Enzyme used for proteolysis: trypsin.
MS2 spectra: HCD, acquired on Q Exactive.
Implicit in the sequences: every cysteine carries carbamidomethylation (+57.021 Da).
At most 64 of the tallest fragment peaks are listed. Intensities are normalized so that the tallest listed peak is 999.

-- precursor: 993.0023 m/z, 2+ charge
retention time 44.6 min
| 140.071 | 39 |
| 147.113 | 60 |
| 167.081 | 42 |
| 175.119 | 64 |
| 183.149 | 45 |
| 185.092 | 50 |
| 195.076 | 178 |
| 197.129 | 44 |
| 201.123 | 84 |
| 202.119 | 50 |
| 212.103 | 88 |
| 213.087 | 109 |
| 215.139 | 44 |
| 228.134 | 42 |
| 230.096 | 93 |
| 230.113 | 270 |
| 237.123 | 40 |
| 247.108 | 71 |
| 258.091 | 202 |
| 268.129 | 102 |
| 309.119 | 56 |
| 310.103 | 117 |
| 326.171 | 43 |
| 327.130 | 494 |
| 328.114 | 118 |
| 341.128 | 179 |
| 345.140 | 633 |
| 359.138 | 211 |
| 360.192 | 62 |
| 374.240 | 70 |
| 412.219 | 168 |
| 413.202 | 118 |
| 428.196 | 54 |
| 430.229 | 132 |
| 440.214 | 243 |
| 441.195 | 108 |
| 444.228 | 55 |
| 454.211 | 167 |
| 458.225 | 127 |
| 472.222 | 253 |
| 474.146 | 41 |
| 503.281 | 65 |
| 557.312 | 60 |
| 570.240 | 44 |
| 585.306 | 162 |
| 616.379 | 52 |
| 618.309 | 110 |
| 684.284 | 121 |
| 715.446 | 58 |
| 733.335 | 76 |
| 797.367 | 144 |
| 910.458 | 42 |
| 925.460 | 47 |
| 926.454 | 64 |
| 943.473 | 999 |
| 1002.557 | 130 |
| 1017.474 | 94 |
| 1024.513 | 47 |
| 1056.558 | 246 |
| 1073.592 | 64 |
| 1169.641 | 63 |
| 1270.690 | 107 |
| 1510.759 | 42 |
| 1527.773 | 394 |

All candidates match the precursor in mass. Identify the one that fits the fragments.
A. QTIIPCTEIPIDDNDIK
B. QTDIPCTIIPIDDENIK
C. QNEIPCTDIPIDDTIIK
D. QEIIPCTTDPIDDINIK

B, which is QTDIPCTIIPIDDENIK.

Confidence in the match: very high, 99%
Ions assigned: 147.113 is y(1) | 374.240 is y(3) | 503.281 is y(4) | 618.309 is y(5) | 733.335 is y(6) | 943.473 is y(8) | 1056.558 is y(9) | 1169.641 is y(10) | 1270.690 is y(11) | 1527.773 is y(13) | 230.113 is b(2) | 345.140 is b(3) | 458.225 is b(4) | 925.460 is y(8)-18 | 926.454 is y(8)-17 | 212.103 is b(2)-18 | 213.087 is b(2)-17 | 327.130 is b(3)-18 | 328.114 is b(3)-17 | 440.214 is b(4)-18 | 441.195 is b(4)-17 | 1024.513 is b(9)-18 | 202.119 is a(2) | 430.229 is a(4) | 197.129 is int(TI-18) | 215.139 is int(TI) | 228.134 is int(NI) | 230.096 is int(PC-28) | 258.091 is int(PC) | 326.171 is int(DIP) | 341.128 is int(PCT-18) | 359.138 is int(PCT) | 472.222 is int(IPCT) | 474.146 is int(DDEN) | 570.240 is int(PIDDE) | 585.306 is int(PCTII) | 684.284 is int(PIDDEN)